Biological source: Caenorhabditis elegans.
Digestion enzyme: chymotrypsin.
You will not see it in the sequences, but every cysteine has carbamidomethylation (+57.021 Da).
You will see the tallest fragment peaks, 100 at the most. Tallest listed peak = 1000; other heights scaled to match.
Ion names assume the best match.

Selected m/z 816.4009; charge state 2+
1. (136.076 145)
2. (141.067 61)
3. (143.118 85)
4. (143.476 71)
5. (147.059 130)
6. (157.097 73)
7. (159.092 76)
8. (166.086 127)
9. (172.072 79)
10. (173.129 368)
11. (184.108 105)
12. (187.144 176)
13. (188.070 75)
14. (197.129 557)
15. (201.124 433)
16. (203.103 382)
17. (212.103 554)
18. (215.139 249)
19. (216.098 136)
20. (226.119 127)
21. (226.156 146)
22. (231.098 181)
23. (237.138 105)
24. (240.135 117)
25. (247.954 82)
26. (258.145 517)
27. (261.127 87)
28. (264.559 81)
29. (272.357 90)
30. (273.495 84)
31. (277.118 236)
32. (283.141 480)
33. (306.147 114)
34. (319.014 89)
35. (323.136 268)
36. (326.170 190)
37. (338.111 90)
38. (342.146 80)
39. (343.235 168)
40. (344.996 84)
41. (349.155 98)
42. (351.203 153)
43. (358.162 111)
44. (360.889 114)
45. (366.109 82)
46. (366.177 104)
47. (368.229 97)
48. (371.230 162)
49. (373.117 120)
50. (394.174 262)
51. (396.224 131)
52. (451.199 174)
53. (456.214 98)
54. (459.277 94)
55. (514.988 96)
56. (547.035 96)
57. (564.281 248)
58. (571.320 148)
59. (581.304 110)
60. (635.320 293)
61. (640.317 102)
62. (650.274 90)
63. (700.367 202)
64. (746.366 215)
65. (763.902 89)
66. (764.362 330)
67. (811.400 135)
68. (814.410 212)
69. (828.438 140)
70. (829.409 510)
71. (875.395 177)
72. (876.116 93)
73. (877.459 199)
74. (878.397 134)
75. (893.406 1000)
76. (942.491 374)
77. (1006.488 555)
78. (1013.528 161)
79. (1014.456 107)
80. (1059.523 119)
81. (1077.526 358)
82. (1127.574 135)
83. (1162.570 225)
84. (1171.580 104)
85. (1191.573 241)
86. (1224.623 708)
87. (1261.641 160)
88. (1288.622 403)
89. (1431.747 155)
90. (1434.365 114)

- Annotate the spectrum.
  - y3+, 451.199
- y4+, 564.281
- y5+, 635.320
- y6+, 764.362
- y7+, 893.406
- y8+, 1006.488
- y9+, 1077.526
- y10+, 1191.573
- y11+, 1288.622
- b2+, 215.139
- y2-CH4SO+, 231.098
- y5-CH4SO+, 571.320
- y6-CH4SO+, 700.367
- y7-CH4SO+, 829.409
- y7-H2O+, 875.395
- y8-CH4SO+, 942.491
- y9-CH4SO+, 1013.528
- y9-H2O+, 1059.523
- y10-CH4SO+, 1127.574
- y11-CH4SO+, 1224.623
- b2-H2O+, 197.129
- b3-H2O+, 326.170
- a2+, 187.144
- internal PNA, 283.141
- internal PNAI, 396.224

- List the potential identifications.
  LTEPNAIEEAIREM[Oxidation]
Reliability: high
Other contenders: -

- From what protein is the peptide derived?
  Putative UDP-glucuronosyltransferase ugt-47 (ugt-47, Q21706), residues 423 to 436.

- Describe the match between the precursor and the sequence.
  A theoretical m/z of 816.4009 puts the error at 0.0 ppm.

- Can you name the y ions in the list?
  y3, y4, y5, y6, y7, y8, y9, y10 and y11.

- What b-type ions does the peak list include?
  b2.